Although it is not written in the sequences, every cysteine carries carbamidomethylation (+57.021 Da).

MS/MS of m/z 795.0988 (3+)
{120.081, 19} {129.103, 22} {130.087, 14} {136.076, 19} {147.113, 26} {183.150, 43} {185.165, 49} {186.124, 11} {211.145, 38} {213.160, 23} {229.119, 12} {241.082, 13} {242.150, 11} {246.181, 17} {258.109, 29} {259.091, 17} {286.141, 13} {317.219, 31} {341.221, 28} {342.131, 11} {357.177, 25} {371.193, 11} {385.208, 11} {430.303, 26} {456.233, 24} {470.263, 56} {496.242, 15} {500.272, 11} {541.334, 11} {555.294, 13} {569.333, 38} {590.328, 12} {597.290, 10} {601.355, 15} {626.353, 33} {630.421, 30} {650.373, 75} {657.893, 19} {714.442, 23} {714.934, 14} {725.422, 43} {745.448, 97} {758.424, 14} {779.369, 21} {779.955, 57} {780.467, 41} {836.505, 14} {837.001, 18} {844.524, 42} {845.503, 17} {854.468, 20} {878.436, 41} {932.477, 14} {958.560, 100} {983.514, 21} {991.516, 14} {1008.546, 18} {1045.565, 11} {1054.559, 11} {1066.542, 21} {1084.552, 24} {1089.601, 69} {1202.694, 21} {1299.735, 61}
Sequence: VIQEVGVEETPLMNVDSILAVK (0.99)
Monoisotopic mass: 2382.2716 Da | Mass error: +1.2 ppm | Intensity explained: 73% | Protein match: Interferon alpha-21 (IFNA21, P01568) | Location: 123-144 | Species: Homo sapiens | Neutral mass: 2382.275 Da | Order not shown by the fragments: V1-I2, S17-I18
Identified fragments:
{120.081, 19}[unassigned] {129.103, 22}[y1-18] {130.087, 14}[y1-17] {136.076, 19}[unassigned] {147.113, 26}[y1] {183.150, 43}[internal PL-28] {185.165, 49}[a2] {186.124, 11}[unassigned] {211.145, 38}[internal PL] {213.160, 23}[b2] {229.119, 12}[internal EV] {241.082, 13}[internal EE-18] {242.150, 11}[internal IQ] {246.181, 17}[y2] {258.109, 29}[internal QE] {259.091, 17}[internal EE] {286.141, 13}[internal EVG] {317.219, 31}[y3] {341.221, 28}[b3] {342.131, 11}[unassigned] {357.177, 25}[internal QEV] {371.193, 11}[internal IQE] {385.208, 11}[internal EVGV] {430.303, 26}[y4] {456.233, 24}[internal PLMN] {470.263, 56}[b4] {496.242, 15}[unassigned] {500.272, 11}[unassigned] {541.334, 11}[a5] {555.294, 13}[internal PLMNV] {569.333, 38}[b5] {590.328, 12}[unassigned] {597.290, 10}[unassigned] {601.355, 15}[unassigned] {626.353, 33}[b6] {630.421, 30}[y6] {650.373, 75}[y12^2] {657.893, 19}[unassigned] {714.442, 23}[unassigned] {714.934, 14}[unassigned] {725.422, 43}[b7] {745.448, 97}[y7] {758.424, 14}[unassigned] {779.369, 21}[unassigned] {779.955, 57}[unassigned] {780.467, 41}[unassigned] {836.505, 14}[unassigned] {837.001, 18}[unassigned] {844.524, 42}[y8] {845.503, 17}[unassigned] {854.468, 20}[b8] {878.436, 41}[unassigned] {932.477, 14}[unassigned] {958.560, 100}[y9] {983.514, 21}[b9] {991.516, 14}[unassigned] {1008.546, 18}[unassigned] {1045.565, 11}[unassigned] {1054.559, 11}[unassigned] {1066.542, 21}[b10-18] {1084.552, 24}[b10] {1089.601, 69}[y10] {1202.694, 21}[y11] {1299.735, 61}[y12]

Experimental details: The sample comes from Homo sapiens. Fragmentation was done with HCD.